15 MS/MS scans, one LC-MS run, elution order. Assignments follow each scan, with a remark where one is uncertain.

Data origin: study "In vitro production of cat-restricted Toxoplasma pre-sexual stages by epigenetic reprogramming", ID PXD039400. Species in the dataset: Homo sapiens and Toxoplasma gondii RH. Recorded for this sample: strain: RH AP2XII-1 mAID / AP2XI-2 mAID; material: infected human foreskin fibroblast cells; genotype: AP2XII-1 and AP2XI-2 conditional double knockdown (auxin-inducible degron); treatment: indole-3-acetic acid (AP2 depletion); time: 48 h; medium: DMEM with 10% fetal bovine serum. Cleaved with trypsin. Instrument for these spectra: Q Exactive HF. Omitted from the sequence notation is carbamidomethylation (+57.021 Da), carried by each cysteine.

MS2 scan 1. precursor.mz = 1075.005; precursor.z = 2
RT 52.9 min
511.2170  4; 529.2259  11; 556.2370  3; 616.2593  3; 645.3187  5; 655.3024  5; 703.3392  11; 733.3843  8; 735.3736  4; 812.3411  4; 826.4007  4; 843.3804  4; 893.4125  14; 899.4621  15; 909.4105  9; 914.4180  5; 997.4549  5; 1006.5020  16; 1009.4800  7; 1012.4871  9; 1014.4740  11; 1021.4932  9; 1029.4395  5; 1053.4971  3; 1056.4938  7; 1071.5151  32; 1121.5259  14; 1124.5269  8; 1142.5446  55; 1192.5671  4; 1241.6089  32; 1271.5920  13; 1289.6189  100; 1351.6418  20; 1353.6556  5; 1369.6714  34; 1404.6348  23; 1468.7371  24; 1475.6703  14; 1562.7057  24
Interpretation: ATASPSASADPADLCSAQATQK selected as M+1
Assignment confidence: 90%
Calculated monoisotopic mass: 2146.9801 Da; Explained intensity: 44%; Bonds covered: 10 of 21; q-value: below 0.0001; Residues the ladder does not order: A1-S4, P5-A7, S16-K22
Peak identities:
y7	733.38
y8	893.41
y9	1006.50
y10	1121.53
y11	1192.57
y12	1289.62
y12^2	645.32
y13	1404.63
y14	1475.67
y15	1562.71
y18^2	909.41
y12-H2O	1271.59
b8-H2O	655.30
internal-PSASAD	529.23

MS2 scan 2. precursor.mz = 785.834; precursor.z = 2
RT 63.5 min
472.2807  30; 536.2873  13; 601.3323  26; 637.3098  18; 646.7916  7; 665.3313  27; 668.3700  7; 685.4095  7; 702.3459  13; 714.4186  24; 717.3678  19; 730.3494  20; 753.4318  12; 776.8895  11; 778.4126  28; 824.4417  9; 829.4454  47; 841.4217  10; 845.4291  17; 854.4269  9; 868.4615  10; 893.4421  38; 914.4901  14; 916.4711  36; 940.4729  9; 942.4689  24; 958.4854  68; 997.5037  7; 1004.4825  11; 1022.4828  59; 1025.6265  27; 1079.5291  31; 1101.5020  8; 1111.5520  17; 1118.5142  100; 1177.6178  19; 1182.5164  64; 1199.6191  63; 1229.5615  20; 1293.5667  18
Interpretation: GSDQCEDIEM[Oxidation]LTR selected as M+1
Assignment confidence: 99%
Calculated monoisotopic mass: 1568.6447 Da; Explained intensity: 51%; Bonds covered: 6 of 12; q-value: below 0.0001; Residues the ladder does not order: G1-Q4, M10-R13
Peak identities:
y4	536.29
y5	665.33
y6	778.41
y7	893.44
y8	1022.48
y9	1182.52
y5-CH4SO	601.33
y6-CH4SO	714.42
y7-CH4SO	829.45
y8-CH4SO	958.49
y8-H2O	1004.48
y9-CH4SO	1118.51
y10-H2O^2	646.79

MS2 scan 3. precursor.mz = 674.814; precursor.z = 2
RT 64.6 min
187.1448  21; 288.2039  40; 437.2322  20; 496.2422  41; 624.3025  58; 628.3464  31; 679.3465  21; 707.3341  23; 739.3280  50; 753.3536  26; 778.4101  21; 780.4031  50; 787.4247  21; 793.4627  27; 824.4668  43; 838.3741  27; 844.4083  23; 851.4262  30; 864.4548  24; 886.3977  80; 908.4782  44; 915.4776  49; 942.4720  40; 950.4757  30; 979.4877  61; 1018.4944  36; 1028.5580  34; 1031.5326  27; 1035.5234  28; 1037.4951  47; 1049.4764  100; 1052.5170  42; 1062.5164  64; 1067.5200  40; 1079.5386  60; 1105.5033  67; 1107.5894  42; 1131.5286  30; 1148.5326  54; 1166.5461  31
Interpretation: QAVYFDGAYGEK selected as M+1
Assignment confidence: 98%
Calculated monoisotopic mass: 1346.6143 Da; Explained intensity: 18%; Bonds covered: 5 of 11; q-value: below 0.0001; Residues the ladder does not order: Q1-A2, V3-Y4, G7-A8, Y9-K12
Peak identities:
y4	496.24
y6	624.30
y7	739.33
y8	886.40
y10	1148.53

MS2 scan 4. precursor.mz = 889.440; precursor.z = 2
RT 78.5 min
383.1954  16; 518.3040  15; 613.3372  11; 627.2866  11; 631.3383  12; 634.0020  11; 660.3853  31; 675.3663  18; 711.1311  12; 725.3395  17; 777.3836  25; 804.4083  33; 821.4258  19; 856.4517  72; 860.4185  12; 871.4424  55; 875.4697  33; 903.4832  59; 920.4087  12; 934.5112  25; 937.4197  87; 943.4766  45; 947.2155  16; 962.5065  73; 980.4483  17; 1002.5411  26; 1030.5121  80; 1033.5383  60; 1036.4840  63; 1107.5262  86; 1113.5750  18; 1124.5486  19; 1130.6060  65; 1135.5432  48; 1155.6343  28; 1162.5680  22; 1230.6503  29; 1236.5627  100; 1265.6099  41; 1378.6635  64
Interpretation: VM[Oxidation]WNSLSSPQGAEAVGK selected as M+1
Assignment confidence: 80%
Also possible: VMW[Oxidation]NSLSSPQGAEAVGK selected as M+1 [5%]
Same sequence; the site is what is uncertain.
Peak identities for the leading candidate:
y7	631.34
y9	856.45
y10	943.48
y11	1030.51
y13	1230.65
y7-H2O	613.34

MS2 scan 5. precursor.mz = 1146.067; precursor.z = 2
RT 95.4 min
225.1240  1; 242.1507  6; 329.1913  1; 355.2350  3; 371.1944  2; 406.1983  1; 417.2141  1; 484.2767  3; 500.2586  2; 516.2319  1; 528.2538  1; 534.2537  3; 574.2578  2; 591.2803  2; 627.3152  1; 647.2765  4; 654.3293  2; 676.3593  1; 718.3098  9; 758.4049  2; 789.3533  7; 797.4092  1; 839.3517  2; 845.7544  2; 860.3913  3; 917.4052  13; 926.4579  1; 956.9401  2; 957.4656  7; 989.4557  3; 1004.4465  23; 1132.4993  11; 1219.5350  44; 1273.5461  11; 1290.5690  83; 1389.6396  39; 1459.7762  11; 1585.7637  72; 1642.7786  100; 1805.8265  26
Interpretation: IQLEYGPVVASQSGAAANNEDR selected as M+2
Assignment confidence: 99%
Calculated monoisotopic mass: 2288.1033 Da; Explained intensity: 91%; Bonds covered: 15 of 21; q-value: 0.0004; Residues the ladder does not order: I1-Q2, P7-V8, N18-R22
Peak identities:
y5	647.28
y6	718.31
y7	789.35
y8	860.39
y9	917.41
y10	1004.45
y11	1132.50
y12	1219.54
y13	1290.57
y14	1389.64
y16	1585.76
y17	1642.78
y18	1805.83
b2	242.15
b3	355.24
b4	484.28
y13-NH3	1273.55
b2-NH3	225.12
internal-QLE	371.19
internal-LEY	406.20
internal-YGPV	417.21
internal-QLEY	534.25

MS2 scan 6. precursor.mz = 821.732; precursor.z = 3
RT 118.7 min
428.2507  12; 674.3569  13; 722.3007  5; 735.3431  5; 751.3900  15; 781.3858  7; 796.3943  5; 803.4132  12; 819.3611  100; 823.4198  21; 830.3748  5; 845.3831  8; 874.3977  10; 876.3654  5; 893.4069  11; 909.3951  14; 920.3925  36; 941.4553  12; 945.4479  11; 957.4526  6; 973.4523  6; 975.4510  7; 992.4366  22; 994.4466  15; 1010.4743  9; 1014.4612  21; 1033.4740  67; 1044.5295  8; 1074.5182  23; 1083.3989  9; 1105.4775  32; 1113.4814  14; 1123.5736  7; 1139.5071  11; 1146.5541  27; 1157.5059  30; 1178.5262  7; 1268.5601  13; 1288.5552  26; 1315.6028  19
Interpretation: IEDLKDCACPLILTPNCGTDR selected as M+2
Assignment confidence: 90%
Calculated monoisotopic mass: 2460.1447 Da; Explained intensity: 30%; Bonds covered: 7 of 20; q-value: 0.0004; Residues the ladder does not order: I1-C7, P10-L11, T14-P15, N16-R21
Peak identities:
y6	722.30
y8	920.39
y9	1033.47
y10	1146.55
b7	874.40
b8	945.45
b9	1105.48
b11	1315.60

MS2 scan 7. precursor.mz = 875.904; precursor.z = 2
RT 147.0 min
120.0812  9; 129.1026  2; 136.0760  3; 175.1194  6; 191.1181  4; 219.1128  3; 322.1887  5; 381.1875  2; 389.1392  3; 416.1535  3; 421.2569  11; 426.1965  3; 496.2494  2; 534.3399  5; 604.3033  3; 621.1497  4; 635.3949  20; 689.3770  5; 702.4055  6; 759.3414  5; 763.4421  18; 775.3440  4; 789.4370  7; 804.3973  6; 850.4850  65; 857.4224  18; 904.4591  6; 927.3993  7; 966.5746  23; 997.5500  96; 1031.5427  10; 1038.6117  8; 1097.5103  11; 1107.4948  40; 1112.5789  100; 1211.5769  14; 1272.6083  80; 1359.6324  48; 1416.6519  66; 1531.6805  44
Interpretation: FAN[Deamidated]GSCDFSQTIVFR selected as M+1
Assignment confidence: 90%
Calculated monoisotopic mass: 1748.7828 Da; Explained intensity: 75%; Bonds covered: 13 of 14; Residues the ladder does not order: F1-A2
Peak identities:
y1	175.12
y2	322.19
y3	421.26
y4	534.34
y5	635.39
y6	763.44
y7	850.49
y8	997.55
y9	1112.58
y10	1272.61
y11	1359.63
y12	1416.65
y13	1531.68
b2	219.11
a2	191.12
F immonium	120.08

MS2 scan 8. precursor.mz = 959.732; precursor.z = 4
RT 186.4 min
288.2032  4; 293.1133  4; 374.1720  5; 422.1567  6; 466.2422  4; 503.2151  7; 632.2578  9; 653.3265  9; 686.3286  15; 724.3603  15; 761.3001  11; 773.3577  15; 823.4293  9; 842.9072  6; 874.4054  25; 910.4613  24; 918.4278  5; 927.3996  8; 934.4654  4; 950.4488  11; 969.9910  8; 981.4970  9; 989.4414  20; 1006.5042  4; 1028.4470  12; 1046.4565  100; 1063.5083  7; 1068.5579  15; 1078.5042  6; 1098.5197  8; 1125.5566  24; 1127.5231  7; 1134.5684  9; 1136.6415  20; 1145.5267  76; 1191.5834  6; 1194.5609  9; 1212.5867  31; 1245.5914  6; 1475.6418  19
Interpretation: SAVAEGALGTLEPHVNHAPNSTLDAAVSGSASVAYSDIR selected as M+1
Assignment confidence: 55%
Peak identities:
y2	288.20
y5	653.33
y6	724.36
y7	823.43
y8	910.46
y9	981.50
y11	1125.56
y12	1212.59
b24^2	1191.58
y12-H2O	1194.56

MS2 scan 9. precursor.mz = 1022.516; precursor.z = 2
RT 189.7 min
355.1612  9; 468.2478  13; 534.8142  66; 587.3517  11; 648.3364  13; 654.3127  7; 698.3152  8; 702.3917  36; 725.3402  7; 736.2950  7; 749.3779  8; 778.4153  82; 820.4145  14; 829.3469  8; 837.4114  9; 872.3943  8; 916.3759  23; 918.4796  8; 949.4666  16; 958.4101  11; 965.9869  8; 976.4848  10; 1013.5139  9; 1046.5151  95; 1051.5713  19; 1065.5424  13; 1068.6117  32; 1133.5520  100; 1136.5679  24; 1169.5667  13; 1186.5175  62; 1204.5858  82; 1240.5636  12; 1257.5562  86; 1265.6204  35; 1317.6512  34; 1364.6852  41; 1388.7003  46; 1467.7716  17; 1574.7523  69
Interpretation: GEPAIGEALASPEATSDLWK selected as M+2
Assignment confidence: 99%
Calculated monoisotopic mass: 2041.0004 Da; Explained intensity: 44%; Bonds covered: 11 of 19; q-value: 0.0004; Residues the ladder does not order: G1-A4, G6-E7, S16-K20
Peak identities:
y5	648.34
y6	749.38
y7	820.41
y8	949.47
y9	1046.52
y10	1133.55
y11	1204.59
y12	1317.65
y13	1388.70
y15	1574.75
b4	355.16
b5	468.25
b7	654.31
b8	725.34

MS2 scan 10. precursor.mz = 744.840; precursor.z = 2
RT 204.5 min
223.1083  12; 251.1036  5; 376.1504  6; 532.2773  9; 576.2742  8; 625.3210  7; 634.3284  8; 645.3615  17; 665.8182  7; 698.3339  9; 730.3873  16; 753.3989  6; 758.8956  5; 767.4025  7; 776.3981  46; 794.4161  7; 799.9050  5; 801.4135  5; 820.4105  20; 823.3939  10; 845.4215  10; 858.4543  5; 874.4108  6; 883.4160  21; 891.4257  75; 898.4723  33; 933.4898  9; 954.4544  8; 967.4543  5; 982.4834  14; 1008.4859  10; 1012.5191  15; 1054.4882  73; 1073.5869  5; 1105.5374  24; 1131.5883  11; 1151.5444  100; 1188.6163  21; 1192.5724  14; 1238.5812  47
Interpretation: SYSPYDMLES[Formyl]IR
Assignment confidence: 85%
Calculated monoisotopic mass: 1487.6602 Da; Explained intensity: 56%; Bonds covered: 7 of 11; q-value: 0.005; Residues the ladder does not order: S1-Y2, E9-R12
Peak identities:
y4	532.28
y5	645.36
y6	776.40
y7	891.43
y8	1054.49
y9	1151.54
y9^2	576.27
y10	1238.58
b2	251.10
y7-NH3	874.41
a2	223.11
internal-PYD	376.15

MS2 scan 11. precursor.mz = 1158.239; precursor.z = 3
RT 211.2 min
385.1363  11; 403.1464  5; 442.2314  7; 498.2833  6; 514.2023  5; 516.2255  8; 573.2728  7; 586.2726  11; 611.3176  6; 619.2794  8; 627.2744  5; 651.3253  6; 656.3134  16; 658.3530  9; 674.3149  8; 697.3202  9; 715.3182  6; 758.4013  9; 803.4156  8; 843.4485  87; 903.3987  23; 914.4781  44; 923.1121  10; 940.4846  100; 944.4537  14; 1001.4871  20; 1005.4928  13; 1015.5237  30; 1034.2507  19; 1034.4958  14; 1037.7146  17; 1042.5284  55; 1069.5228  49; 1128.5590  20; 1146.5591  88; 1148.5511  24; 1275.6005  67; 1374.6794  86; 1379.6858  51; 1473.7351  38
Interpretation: EDSALQAPTATAMTPLTNGQVVEMTAPTFHSVR selected as M+1
Assignment confidence: 85%
Calculated monoisotopic mass: 3470.6810 Da; Explained intensity: 55%; Bonds covered: 12 of 32; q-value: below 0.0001; Residues the ladder does not order: E1-A4, Q6-A7, P8-T14, P15-Q20, P27-F29, H30-R33
Peak identities:
y4	498.28
y7	843.45
y8	914.48
y9	1015.52
y10	1146.56
y11	1275.60
y12	1374.68
y13	1473.74
y19^2	1042.53
b4	403.15
b5	516.23
b7	715.32
y10-H2O	1128.56
b4-H2O	385.14
b7-H2O	697.32

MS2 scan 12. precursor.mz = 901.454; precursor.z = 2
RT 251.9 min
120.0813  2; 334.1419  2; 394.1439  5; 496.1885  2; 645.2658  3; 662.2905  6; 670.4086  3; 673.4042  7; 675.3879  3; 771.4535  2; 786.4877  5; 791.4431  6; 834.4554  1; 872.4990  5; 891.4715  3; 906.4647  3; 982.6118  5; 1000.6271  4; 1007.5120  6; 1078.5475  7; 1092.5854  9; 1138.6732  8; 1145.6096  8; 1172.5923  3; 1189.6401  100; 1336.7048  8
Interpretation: FMDAFPGYTTPLWVR selected as M+1
Assignment confidence: 90%
Calculated monoisotopic mass: 1799.8705 Da; Explained intensity: 63%; Bonds covered: 7 of 14; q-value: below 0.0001; Residues the ladder does not order: F1-D3, G7-Y8, P11-R15
Peak identities:
y5	670.41
y6	771.45
y7	872.50
y9	1092.59
y10	1189.64
y11	1336.70
b3	394.14
internal-DAF	334.14
F immonium	120.08

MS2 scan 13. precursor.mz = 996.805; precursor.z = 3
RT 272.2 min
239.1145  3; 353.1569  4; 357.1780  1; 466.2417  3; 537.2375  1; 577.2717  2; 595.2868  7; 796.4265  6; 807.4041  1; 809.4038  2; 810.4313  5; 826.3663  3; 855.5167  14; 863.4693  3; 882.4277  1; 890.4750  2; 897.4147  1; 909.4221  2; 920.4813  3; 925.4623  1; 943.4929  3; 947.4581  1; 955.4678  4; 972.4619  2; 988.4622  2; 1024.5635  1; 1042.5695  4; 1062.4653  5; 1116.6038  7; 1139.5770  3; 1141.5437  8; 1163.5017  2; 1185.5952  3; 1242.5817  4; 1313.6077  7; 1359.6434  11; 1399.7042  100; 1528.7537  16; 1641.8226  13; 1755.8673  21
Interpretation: LLDQLMDEMEASAAGVATGEGANATAASHR selected as M+1
Assignment confidence: 60%
Peak identities:
y10	955.47
y12	1141.54
y13	1242.58
y14	1313.61
y8-H2O	809.40

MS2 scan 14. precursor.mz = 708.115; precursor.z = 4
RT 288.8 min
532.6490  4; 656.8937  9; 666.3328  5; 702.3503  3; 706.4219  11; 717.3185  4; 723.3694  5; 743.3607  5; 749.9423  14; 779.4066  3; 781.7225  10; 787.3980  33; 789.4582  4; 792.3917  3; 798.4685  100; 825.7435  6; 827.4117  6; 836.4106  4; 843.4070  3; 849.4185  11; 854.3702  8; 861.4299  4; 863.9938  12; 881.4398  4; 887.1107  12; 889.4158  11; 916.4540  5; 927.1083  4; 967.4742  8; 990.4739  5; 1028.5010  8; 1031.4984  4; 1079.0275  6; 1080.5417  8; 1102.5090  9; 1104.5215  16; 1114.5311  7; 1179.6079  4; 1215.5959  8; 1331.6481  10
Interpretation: AVLADPSREEGFILNLNEHW[Dioxidation]FAIR
Assignment confidence: 35%
Peak identities:
y6	861.43
y7	990.47
y8	1104.52
y10	1331.65
y10^2	666.33
y12^2	779.41
y14^2	881.44
y19^3	787.40
y20^3	825.74
y21^3	849.42
y22^3	887.11

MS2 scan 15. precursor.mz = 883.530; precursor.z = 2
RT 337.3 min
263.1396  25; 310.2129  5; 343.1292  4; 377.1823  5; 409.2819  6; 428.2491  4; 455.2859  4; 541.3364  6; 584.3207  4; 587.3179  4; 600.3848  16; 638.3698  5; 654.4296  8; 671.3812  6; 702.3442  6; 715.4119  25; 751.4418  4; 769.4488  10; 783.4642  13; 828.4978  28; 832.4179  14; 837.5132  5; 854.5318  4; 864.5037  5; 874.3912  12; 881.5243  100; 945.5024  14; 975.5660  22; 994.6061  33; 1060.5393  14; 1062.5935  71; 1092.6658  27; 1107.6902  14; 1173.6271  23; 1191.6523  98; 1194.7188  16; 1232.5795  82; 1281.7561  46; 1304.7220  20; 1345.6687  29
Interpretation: SGLLLSSLLPLPLSQAR selected as M+1
Assignment confidence: 90%
Calculated monoisotopic mass: 1764.0509 Da; Explained intensity: 26%; Bonds covered: 6 of 16; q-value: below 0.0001; Residues the ladder does not order: S1-L5, P10-L11, P12-R17
Peak identities:
y6	671.38
y8	881.52
y9	994.61
y10	1107.69
y11	1194.72
y12	1281.76
y8-NH3	864.50